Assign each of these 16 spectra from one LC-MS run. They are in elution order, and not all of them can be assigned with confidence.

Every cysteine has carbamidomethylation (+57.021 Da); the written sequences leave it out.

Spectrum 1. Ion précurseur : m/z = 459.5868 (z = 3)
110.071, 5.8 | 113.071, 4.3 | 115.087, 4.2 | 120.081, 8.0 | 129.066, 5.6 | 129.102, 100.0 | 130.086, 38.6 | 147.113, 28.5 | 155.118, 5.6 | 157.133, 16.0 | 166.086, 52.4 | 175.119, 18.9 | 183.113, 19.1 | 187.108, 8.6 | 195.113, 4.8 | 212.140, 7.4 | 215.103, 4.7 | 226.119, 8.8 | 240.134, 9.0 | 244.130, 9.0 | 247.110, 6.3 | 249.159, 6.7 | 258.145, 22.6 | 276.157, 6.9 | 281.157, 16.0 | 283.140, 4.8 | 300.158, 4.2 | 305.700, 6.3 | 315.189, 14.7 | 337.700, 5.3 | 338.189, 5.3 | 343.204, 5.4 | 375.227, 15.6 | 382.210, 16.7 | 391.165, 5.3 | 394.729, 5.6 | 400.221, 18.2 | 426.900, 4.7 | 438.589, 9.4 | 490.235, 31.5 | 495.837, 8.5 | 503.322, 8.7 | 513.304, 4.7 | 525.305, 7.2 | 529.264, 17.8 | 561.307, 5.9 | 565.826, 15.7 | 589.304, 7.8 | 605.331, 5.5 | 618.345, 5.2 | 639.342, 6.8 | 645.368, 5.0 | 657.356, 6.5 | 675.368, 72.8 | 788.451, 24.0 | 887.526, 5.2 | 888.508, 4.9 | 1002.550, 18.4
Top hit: VM(ox)KDVLGDKVEK
Assignment confidence: 99%
Annotation:
y1 +K	147.11
y2 +E	276.16
y3 +V	375.23
y4 +K	503.32
y5 +D	618.35
y6 +G	675.37
y6++	338.19
y7 +L	788.45
y7++	394.73
y8 +V	887.53
y9 +D	1002.55
y10++ +K	565.83
y11++ +M(ox)	639.34
b2 +VM(ox)	247.11
b4 +KD	490.24
b5 +V	589.30
y1-H2O	129.10
y1-NH3	130.09
y2-H2O	258.15
y6-H2O	657.36
b2-CH4SO	183.11
b5-CH4SO	525.31
a5	561.31
int. DV-CO	187.11
int. DV	215.10
int. KD	244.13
int. M(ox)KD	391.17
int. GDKV	400.22

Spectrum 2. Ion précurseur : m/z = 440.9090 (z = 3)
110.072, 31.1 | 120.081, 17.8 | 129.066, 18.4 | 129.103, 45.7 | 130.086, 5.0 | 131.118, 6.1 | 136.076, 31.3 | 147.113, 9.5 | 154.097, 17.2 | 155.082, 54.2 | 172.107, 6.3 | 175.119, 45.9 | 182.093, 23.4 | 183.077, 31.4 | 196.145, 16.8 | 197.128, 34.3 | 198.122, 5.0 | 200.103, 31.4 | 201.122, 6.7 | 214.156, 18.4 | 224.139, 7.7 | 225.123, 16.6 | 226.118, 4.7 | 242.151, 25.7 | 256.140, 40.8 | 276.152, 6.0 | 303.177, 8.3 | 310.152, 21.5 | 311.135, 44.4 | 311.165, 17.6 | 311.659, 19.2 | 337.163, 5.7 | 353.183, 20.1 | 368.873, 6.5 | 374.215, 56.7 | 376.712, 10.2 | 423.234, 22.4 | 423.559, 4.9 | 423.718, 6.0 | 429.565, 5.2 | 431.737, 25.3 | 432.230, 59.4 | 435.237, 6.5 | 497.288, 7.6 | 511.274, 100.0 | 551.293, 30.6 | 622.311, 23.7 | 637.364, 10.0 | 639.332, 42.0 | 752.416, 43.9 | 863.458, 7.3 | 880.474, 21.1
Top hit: QAQLQLQHAQR
Assignment confidence: 99%
Annotation:
y1 +R	175.12
y2 +Q	303.18
y3 +A	374.22
y4 +H	511.27
y4++	256.14
y5 +Q	639.33
y6 +L	752.42
y6++	376.71
y7 +Q	880.47
y8++ +L	497.29
b2 +QA	200.10
y5-NH3	622.31
y5-NH3++	311.66
y7-NH3++	432.23
b2-H2O	182.09
b2-NH3	183.08
b3-H2O	310.15
b3-NH3	311.14
b4-H2O	423.23
b5-H2O	551.29
a2	172.11
p-NH3+++	435.24
int. QL-CO	214.16
int. QL	242.15
int. QHA	337.16
imm H	110.07

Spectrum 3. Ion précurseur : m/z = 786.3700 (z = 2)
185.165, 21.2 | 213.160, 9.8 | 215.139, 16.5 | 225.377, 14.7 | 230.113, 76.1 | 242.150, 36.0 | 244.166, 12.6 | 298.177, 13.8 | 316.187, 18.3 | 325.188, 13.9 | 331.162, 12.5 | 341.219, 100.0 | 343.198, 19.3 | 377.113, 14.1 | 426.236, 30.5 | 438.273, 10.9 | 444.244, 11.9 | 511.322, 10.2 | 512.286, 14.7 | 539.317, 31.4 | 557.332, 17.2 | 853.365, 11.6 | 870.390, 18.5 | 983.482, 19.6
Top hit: VLNDM(ox)IQDDGNPPK
Assignment confidence: 90%
Annotation:
y2 +PK	244.17
y3 +P	341.22
y5 +GN	512.29
y8 +QDD	870.39
y9 +I	983.48
b2 +VL	213.16
y8-NH3	853.37
a2	185.17
int. NDM(ox)	377.11

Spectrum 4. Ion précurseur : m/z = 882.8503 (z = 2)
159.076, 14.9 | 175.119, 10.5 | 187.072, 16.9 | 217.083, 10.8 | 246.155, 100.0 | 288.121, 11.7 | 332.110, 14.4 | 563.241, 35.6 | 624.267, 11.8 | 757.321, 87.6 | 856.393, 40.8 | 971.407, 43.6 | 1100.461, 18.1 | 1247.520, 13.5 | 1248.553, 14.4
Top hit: DATDDFEDVGHSDDAR
Assignment confidence: 99%
Annotation:
y1 +R	175.12
y2 +A	246.16
y5 +SDD	563.24
y7 +GH	757.32
y8 +V	856.39
y9 +D	971.41
y10 +E	1100.46
y11 +F	1247.52
y11++	624.27
b2 +DA	187.07
b3 +T	288.12
a2	159.08
int. TD	217.08
int. TDD	332.11

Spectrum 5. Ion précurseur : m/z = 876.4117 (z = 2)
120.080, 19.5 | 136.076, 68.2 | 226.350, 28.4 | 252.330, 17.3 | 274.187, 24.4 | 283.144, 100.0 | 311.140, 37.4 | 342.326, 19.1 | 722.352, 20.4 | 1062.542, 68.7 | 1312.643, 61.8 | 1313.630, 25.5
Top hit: FYESYSEDTEVVRK
Assignment confidence: 60%
Annotation:
y9	1062.54
y11 +SY	1312.64
b2 +FY	311.14
a2	283.14
imm F	120.08
imm Y	136.08

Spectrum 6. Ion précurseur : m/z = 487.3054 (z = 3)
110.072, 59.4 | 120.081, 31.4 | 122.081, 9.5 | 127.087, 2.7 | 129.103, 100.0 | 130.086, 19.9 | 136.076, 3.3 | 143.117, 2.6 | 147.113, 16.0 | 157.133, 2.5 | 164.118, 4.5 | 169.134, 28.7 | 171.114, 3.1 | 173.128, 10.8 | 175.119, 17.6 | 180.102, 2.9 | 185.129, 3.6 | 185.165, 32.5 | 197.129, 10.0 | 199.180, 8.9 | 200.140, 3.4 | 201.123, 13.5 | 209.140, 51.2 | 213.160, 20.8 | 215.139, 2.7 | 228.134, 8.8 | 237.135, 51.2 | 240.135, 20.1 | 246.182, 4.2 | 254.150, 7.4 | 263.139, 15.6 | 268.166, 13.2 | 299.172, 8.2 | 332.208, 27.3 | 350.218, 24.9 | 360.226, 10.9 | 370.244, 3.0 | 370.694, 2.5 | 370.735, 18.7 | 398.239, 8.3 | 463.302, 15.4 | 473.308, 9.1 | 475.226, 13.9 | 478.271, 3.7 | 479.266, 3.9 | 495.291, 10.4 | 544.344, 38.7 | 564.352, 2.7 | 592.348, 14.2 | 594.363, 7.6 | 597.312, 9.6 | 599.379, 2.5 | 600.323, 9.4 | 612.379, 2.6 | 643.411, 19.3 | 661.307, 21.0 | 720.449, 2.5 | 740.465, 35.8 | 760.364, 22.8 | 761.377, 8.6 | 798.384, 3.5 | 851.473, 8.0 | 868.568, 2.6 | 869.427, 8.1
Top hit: HVLLEKPVALNVK
Assignment confidence: 99%
Annotation:
y1 +K	147.11
y2 +V	246.18
y3 +N	360.23
y4 +L	473.31
y5 +A	544.34
y6 +V	643.41
y7 +P	740.47
y7++	370.74
y8 +K	868.57
y11++ +LLE	612.38
b2 +HV	237.14
b3 +L	350.22
b4 +L	463.30
b5 +E	592.35
b6 +K	720.45
y1-H2O	129.10
y1-NH3	130.09
b3-H2O	332.21
a2	209.14
a5	564.35
int. VA-CO	143.12
int. AL-CO	157.13
int. PV-CO	169.13
int. VA	171.11
int. AL	185.13
int. VL-CO	185.17
int. PV	197.13
int. LN-CO	200.14
int. VL	213.16
int. LN	228.13
int. PVA	268.17
int. ALN	299.17
int. VALN	398.24
int. PVALN	495.29
int. PVALNV	594.36
imm H	110.07

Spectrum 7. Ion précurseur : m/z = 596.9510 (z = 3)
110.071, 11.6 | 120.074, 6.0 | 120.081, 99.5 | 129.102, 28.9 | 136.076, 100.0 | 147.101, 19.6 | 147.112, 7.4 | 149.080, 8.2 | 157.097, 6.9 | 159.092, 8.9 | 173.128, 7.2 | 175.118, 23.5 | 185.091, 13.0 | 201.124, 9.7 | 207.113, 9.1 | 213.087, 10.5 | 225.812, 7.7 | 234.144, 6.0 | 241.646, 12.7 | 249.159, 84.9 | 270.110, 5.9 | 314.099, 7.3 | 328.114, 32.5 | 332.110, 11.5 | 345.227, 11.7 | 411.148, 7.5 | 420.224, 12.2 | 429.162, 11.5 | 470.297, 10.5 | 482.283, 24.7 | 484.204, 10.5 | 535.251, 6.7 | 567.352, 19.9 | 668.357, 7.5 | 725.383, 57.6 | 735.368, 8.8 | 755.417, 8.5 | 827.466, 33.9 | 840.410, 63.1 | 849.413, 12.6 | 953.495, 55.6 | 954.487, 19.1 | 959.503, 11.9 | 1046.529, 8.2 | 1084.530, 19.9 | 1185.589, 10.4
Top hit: YIPDDTMIDGWHGLR
Assignment confidence: 99%
Annotation:
y1 +R	175.12
y3 +GL	345.23
y4 +H	482.28
y4++	241.65
y5 +W	668.36
y6 +G	725.38
y7 +D	840.41
y8 +I	953.50
y9 +M	1084.53
y10 +T	1185.59
a2	249.16
int. PD-CO	185.09
int. PD	213.09
int. DDT-H2O	314.10
int. PDD	328.11
int. DDT	332.11
int. PDDT	429.16
imm H	110.07
imm Y	136.08
imm W	159.09

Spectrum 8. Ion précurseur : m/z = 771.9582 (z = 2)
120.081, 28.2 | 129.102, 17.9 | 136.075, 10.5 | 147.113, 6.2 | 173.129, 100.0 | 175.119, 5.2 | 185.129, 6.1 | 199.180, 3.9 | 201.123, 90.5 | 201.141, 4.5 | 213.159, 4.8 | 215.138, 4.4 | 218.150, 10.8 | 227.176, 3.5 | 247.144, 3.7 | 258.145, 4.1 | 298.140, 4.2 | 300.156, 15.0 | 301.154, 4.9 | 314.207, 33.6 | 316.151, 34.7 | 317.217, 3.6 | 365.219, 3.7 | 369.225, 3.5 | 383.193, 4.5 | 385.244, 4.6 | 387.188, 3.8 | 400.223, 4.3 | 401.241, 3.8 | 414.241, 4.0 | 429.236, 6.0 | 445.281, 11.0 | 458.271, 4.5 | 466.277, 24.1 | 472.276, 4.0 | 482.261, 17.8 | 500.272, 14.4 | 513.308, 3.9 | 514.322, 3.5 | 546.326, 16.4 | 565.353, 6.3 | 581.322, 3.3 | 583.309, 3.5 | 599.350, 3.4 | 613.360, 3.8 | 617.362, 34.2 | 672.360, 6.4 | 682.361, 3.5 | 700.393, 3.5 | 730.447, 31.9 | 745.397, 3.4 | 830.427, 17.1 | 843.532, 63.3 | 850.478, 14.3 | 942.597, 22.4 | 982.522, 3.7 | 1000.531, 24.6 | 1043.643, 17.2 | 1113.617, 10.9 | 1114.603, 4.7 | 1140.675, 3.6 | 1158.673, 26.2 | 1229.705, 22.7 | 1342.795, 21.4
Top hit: TVLADTVIIATGAVAK
Assignment confidence: 99%
Annotation:
y1 +K	147.11
y2 +A	218.15
y3 +V	317.22
y5 +GA	445.28
y6 +T	546.33
y7 +A	617.36
y8 +I	730.45
y9 +I	843.53
y10 +V	942.60
y11 +T	1043.64
y12 +D	1158.67
y13 +A	1229.71
y14 +L	1342.80
b2 +TV	201.12
b3 +L	314.21
b4 +A	385.24
b5 +D	500.27
b7 +TV	700.39
y1-H2O	129.10
y7-H2O	599.35
b5-H2O	482.26
b6-H2O	583.31
a2	173.13
a5	472.28
int. LA	185.13
int. II-CO	199.18
int. VL	213.16
int. II	227.18
int. LAD	300.16
int. ADTV	387.19
Probable co-eluting peptide: SLDILGLGTGPEIEK, charge 2, m/z 771.43; its peaks: b3 316.15, b4 429.24, y6 672.36, y8 830.43, y10 1000.53, y11 1113.62

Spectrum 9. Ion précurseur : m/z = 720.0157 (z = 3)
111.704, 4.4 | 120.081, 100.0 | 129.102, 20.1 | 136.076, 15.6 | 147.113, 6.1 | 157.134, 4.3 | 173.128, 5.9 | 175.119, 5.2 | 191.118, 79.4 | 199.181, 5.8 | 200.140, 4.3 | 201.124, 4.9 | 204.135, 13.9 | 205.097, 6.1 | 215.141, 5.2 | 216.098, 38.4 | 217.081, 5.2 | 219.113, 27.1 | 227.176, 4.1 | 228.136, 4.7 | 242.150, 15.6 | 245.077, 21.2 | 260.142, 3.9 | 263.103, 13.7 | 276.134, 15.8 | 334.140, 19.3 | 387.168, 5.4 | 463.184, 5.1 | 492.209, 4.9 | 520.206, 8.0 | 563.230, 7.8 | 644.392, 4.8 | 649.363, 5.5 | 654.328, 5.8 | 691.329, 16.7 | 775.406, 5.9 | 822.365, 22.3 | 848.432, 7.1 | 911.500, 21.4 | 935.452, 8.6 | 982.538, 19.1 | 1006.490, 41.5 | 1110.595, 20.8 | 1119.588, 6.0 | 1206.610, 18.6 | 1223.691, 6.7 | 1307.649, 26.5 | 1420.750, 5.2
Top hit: AFDEFGAITSIAIMKDEDGK
Assignment confidence: 99%
Annotation:
y1 +K	147.11
y2 +G	204.14
y5 +DED	563.23
y6 +K	691.33
y7 +M	822.37
y8 +I	935.45
y9 +A	1006.49
y10 +I	1119.59
y11 +S	1206.61
y12 +T	1307.65
y12++	654.33
y13 +I	1420.75
y16++ +FGA	848.43
b2 +AF	219.11
b3 +D	334.14
b4 +E	463.18
y1-H2O	129.10
a2	191.12
int. SI-CO	173.13
int. SI	201.12
int. FG	205.10
int. IT	215.14
int. DE-CO	217.08
int. GAI	242.15
int. DE	245.08
int. MK	260.14
int. FD	263.10
int. FGA	276.13
imm F	120.08

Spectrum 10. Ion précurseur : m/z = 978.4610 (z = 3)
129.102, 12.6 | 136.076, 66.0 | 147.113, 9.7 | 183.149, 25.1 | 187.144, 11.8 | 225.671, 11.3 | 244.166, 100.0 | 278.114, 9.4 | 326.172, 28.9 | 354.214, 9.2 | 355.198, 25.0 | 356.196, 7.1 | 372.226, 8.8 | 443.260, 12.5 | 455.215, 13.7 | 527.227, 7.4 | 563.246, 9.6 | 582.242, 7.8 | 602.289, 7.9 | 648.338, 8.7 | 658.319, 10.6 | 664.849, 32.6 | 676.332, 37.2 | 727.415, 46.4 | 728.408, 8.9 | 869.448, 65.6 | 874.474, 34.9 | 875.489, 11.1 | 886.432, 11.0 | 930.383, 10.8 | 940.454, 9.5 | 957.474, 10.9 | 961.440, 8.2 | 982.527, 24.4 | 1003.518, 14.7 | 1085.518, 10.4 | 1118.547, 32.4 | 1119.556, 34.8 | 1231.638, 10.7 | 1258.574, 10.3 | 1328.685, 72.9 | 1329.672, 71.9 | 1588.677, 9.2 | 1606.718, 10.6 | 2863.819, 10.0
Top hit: TSGGPYITTTYDYNAPLDEFGNLAQPK
Assignment confidence: 90%
Annotation:
y1 +K	147.11
y2 +P	244.17
y3 +Q	372.23
y4 +A	443.26
y7 +GNL	727.42
y8 +F	874.47
y9 +E	1003.52
y10 +D	1118.55
y11 +L	1231.64
y12 +P	1328.69
y12++	664.85
b6	563.25
b7 +I	676.33
y1-H2O	129.10
y3-H2O	354.21
y3-NH3	355.20
b7-H2O	658.32
b15-NH3	1588.68
a7	648.34
int. YN	278.11
int. PLD	326.17
int. GNLA	356.20
int. PLDE	455.22
imm Y	136.08
y10 13C	1119.56

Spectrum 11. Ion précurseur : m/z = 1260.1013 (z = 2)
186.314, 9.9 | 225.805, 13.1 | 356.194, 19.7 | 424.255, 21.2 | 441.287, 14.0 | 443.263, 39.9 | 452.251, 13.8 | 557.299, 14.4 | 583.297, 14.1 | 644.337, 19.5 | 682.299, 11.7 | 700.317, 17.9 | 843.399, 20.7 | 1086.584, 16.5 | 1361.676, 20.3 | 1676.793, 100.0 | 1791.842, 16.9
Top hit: LGNALMQDPSMSGMLESLSNPAQK
Assignment confidence: 90%
Annotation:
y4	443.26
y5 +N	557.30
y6 +S	644.34
y10	1086.58
y13 +SGM	1361.68
y16 +PSM	1676.79
y17 +D	1791.84
b4	356.19
b8	843.40
b5-NH3	452.25
b6-NH3	583.30

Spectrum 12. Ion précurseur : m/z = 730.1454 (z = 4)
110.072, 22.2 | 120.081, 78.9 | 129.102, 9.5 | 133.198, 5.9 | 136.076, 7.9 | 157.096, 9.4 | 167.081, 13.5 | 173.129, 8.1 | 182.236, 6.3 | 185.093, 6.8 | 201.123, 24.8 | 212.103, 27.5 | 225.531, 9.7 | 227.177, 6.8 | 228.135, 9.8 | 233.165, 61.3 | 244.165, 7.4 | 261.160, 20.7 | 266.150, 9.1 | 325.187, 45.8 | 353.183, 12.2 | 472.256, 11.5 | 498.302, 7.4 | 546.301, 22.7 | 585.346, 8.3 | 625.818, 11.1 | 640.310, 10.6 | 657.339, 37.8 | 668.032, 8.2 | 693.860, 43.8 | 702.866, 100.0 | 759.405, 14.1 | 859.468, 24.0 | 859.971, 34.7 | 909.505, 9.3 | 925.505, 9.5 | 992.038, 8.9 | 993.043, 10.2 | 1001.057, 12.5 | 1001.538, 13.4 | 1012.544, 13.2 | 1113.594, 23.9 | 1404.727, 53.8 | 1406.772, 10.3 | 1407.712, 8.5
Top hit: LFPNLFGQPSVSLLPGHTSGAALDHTLK
Assignment confidence: 90%
Annotation:
y4	498.30
y9	925.51
y10 +S	1012.54
y11 +T	1113.59
y14 +PGH	1404.73
y14++	702.87
y15++ +L	759.41
y17++ +SL	859.47
b2 +LF	261.16
b4 +PN	472.26
b5 +L	585.35
y1-H2O	129.10
y14-H2O++	693.86
y20-H2O++	992.04
a2	233.17
int. PS-CO	157.10
int. PS-H2O	167.08
int. SL-CO	173.13
int. PS	185.09
int. SL	201.12
int. PN	212.10
int. LL	227.18
int. NL	228.14
int. PNL	325.19
int. PNLFGQ	657.34
imm H	110.07
imm F	120.08
y17++ 13C	859.97

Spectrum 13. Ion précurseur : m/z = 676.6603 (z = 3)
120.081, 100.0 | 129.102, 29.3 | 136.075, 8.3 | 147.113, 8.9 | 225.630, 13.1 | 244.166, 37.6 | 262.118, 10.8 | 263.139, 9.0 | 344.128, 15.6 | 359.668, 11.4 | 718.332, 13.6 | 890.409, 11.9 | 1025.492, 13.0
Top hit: GGFMEFDKLIATPDMMPK
Assignment confidence: 90%
Annotation:
y1 +K	147.11
y2 +P	244.17
y6	718.33
y6++	359.67
y8 +AT	890.41
b3 +GGF	262.12
b9	1025.49
y1-H2O	129.10
int. PDM	344.13
imm F	120.08

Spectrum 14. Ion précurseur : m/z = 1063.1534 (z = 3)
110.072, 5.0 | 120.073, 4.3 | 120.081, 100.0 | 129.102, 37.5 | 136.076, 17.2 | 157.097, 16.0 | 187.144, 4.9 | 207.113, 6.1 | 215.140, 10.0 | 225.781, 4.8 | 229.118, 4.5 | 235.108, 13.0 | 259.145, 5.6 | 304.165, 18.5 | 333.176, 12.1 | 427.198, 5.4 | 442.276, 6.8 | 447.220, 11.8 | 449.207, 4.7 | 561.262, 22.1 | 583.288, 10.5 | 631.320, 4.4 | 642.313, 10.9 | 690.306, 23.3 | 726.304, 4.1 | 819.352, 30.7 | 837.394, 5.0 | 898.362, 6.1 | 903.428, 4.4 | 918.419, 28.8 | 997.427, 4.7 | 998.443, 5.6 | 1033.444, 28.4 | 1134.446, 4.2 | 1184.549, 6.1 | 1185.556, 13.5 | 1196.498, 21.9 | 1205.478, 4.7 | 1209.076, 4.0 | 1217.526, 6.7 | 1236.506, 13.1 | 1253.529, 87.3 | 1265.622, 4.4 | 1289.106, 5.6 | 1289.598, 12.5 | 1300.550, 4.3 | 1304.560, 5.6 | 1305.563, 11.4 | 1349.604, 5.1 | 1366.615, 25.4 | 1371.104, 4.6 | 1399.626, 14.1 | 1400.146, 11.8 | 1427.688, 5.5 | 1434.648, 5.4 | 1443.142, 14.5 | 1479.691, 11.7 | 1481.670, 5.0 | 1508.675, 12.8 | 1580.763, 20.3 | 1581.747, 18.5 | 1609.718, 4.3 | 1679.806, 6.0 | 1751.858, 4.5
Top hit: GVFSGYCGNMLNHAVTLIGYDVEENNGEK
Assignment confidence: 99%
Annotation:
y3 +GEK	333.18
y4 +N	447.22
y5 +N	561.26
y6 +E	690.31
y7 +E	819.35
y8 +V	918.42
y9 +D	1033.44
y10 +Y	1196.50
y11 +G	1253.53
y12 +I	1366.62
y13 +L	1479.69
y14 +T	1580.76
y15 +V	1679.81
y22++	1209.08
y23++ +C	1289.11
b2 +GV	157.10
b3 +F	304.17
b12	1300.55
b25++	1371.10
y11-NH3	1236.51
y12-NH3	1349.60
a2	129.10
int. TL-CO	187.14
int. FS-CO	207.11
int. TL	215.14
int. VE	229.12
int. FS	235.11
int. IGYD	449.21
imm H	110.07
imm F	120.08
imm Y	136.08
y23++ 13C	1289.60

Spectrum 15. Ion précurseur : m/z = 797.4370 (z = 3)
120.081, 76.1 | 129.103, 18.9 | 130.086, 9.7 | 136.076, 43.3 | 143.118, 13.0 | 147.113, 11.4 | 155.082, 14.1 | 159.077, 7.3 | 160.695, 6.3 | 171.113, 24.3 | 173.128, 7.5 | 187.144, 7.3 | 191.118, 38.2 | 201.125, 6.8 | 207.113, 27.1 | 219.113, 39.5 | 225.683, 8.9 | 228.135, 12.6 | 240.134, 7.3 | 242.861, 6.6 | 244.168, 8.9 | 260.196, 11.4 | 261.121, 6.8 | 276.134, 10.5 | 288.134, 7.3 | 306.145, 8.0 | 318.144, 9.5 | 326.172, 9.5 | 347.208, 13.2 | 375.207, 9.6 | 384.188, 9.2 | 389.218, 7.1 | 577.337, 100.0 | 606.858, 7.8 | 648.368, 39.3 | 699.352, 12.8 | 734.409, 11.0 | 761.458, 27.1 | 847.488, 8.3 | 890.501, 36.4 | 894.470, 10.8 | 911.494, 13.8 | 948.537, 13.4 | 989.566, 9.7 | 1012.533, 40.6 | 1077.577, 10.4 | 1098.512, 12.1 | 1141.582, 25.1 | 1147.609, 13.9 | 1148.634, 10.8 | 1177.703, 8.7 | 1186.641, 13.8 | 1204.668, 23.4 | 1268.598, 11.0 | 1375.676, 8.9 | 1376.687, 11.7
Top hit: VAGFIAETIQGVGGTVELAPGYLK
Assignment confidence: 90%
Annotation:
y1 +K	147.11
y2 +L	260.20
y5 +PGY	577.34
y6 +A	648.37
y7 +L	761.46
y8 +E	890.50
y9 +V	989.57
y12 +GGT	1204.67
b2 +VA	171.11
b3 +G	228.14
b4 +F	375.21
b12	1186.64
y1-H2O	129.10
y1-NH3	130.09
b10-H2O	1012.53
a2	143.12
a4	347.21
int. PG	155.08
int. GT	159.08
int. TV-CO	173.13
int. TV	201.13
int. AGF	276.13
int. PGY	318.14
int. AGFI	389.22
imm F	120.08
imm Y	136.08

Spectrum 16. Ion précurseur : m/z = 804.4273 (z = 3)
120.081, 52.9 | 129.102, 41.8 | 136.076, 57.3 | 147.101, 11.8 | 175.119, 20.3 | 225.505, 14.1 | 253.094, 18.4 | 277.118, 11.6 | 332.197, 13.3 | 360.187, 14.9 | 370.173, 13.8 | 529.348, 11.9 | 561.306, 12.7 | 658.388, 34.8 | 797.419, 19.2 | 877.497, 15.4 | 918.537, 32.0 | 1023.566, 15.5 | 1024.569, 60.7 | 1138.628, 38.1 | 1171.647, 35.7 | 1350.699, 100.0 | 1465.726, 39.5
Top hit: GGSSVIAFVKDPDGYLFEIIQR
Assignment confidence: 90%
Annotation:
y1 +R	175.12
y4 +IIQ	529.35
y5 +E	658.39
y7 +LF	918.54
y9 +GY	1138.63
y11 +PD	1350.70
y12 +D	1465.73
y13++ +K	797.42
y9-NH3++	561.31
b5-H2O	370.17
int. FE	277.12
int. IAF	332.20
imm F	120.08
imm Y	136.08

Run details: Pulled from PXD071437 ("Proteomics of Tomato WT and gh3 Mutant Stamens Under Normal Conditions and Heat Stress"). Source organism: Solanum lycopersicum. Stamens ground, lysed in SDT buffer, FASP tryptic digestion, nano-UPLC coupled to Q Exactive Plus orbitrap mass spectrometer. Experimental condition: strain: Micro-Tom; material: stamens from 10 mm floral buds. The protease used was trypsin.